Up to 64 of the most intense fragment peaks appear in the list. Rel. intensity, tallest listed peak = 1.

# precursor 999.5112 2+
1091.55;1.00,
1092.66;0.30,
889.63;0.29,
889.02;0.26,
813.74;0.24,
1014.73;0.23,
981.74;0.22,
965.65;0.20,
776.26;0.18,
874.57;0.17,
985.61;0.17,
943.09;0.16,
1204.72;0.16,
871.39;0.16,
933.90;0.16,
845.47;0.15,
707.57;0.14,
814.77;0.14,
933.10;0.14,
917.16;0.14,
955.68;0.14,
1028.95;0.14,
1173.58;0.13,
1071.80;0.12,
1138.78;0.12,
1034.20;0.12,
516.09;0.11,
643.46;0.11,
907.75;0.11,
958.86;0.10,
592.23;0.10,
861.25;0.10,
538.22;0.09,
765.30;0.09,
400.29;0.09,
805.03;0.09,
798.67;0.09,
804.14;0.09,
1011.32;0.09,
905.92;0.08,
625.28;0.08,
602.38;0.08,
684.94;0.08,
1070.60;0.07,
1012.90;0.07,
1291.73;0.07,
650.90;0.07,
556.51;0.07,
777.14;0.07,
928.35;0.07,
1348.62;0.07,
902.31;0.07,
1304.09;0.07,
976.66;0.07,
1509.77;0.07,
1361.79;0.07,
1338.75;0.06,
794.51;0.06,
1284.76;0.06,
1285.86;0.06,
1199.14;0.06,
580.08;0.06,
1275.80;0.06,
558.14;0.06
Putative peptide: LFIDMSSISPIETQAFAK
Match probability: 90%
Modified residues: none; Calculated monoisotopic mass: 1997.0180 Da; Mass error: -5.1 ppm; Observed mass: 1997.008 Da
Annotated peaks:
y12: 1291.73
y14: 1509.77
y17^2: 943.09
y13-NH3: 1361.79
y15-H2O^2: 804.14
b5-H2O: 602.38
b9-H2O: 976.66
y8-H2O or b8-H2O: 889.63
y10 or b10: 1091.55
y11 or b11: 1204.72

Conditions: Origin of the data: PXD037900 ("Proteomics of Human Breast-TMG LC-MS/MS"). Recorded for this sample: organism: Homo sapiens; material: decellularized breast tissue extracellular matrix; method: nanoLC-MS/MS, LTQ-Orbitrap Elite. Protease: trypsin. Fragmentation by CID. MS2 resolution: low (0.5 m/z tolerance).